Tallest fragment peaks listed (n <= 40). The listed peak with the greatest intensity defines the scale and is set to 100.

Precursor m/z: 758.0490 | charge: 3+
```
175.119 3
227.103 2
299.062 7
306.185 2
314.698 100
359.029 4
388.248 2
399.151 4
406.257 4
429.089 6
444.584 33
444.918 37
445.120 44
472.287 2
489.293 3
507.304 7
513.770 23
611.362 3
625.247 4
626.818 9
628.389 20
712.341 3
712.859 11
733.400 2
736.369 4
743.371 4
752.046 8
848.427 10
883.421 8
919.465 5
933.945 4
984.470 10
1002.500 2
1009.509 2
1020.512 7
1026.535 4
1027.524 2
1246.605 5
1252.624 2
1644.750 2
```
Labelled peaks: 175.119 y1, 628.389 y5, 314.698 y5(2+), 1026.535 y9, 513.770 y9(2+), 1252.624 y11, 626.818 y11(2+), 712.859 y13(2+), 883.421 y16(2+), 933.945 y17(2+), 406.257 b1, 507.304 b2, 733.400 b4, 848.427 b5, 919.465 b6, 1020.512 b7, 1246.605 b9, 1644.750 b13, 611.362 y5-NH3, 306.185 y5-NH3(2+), 1009.509 y9-NH3, 489.293 b2-H2O, 1002.500 b7-H2O, 752.046 precursor-H2O(3+), 227.103 int(PE), 399.151 int(PGED), 625.247 int(PEPGED), 1027.524 y9 iso1
Candidate: (itraq8)-TTPEDATPEPGEDPRVTR
Reliability: 99%
Molecular formula: C88[13C]7H154N27[15N]O36
Precursor mass error: -1.5 ppm
Intensity explained: 62%
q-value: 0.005
Neutral mass: 2271.125 Da

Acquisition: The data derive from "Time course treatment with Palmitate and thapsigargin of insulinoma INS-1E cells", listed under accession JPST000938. Derived from Rattus rattus. Sample conditions: material: INS-1E insulinoma cells; strain: INS-1E. The proteins had been digested by trypsin. Measured on LTQ Orbitrap Velos (HCD).